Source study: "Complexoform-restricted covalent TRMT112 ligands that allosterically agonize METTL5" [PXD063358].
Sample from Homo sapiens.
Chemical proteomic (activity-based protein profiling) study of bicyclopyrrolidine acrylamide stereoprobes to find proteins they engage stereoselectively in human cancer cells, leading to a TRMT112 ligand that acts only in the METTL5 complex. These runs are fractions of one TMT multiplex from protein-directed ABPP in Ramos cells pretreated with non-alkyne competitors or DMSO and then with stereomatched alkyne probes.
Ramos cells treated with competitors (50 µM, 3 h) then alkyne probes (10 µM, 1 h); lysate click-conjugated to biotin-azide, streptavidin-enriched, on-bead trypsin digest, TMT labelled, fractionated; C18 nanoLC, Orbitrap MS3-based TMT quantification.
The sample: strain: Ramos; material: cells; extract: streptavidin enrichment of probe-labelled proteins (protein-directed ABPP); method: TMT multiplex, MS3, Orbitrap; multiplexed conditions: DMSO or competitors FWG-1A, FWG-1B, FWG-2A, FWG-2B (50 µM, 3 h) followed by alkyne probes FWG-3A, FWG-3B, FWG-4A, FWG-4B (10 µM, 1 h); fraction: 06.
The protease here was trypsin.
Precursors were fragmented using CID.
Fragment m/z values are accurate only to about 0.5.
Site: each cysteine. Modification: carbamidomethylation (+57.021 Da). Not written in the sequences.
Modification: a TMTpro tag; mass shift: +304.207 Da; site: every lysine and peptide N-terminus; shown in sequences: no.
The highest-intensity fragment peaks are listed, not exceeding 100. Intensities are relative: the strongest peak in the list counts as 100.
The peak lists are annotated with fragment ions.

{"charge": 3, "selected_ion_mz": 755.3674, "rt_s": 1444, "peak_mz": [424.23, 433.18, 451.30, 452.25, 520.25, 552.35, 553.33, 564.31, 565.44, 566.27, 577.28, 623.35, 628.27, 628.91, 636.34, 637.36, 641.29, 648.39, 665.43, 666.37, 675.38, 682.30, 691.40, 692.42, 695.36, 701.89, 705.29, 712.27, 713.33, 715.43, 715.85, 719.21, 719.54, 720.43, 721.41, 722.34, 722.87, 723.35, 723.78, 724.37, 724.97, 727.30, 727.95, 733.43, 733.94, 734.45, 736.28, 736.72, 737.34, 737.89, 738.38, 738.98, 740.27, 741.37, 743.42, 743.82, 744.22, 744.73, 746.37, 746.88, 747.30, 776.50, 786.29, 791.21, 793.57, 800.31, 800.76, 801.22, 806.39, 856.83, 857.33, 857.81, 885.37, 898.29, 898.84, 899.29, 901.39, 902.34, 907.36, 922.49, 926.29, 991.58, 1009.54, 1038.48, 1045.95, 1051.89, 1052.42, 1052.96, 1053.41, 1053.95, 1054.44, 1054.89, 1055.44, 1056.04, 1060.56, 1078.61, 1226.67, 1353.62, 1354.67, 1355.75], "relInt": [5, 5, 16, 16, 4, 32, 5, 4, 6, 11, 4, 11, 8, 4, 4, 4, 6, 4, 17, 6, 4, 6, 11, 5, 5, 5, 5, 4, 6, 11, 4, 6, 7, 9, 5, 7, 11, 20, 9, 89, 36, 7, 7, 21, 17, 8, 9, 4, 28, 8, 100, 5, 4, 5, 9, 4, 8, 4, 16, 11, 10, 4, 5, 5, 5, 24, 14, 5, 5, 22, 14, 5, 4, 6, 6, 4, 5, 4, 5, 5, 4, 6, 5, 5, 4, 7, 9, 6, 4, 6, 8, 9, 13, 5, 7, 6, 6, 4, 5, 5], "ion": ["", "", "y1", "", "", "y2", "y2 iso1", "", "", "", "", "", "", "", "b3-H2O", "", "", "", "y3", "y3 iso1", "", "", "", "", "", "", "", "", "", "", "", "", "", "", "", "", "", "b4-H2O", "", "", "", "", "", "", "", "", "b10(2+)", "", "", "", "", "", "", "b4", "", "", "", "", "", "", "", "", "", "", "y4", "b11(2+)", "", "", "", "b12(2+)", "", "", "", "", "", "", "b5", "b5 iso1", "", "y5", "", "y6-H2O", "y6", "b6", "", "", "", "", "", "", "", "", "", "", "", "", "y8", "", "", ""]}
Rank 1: YGESCHGCSEQITK 99%
PTMs: only the fixed ones; Calculated monoisotopic mass: 2263.0858 Da; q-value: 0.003; Species: Homo sapiens; Measured neutral mass: 2263.080 Da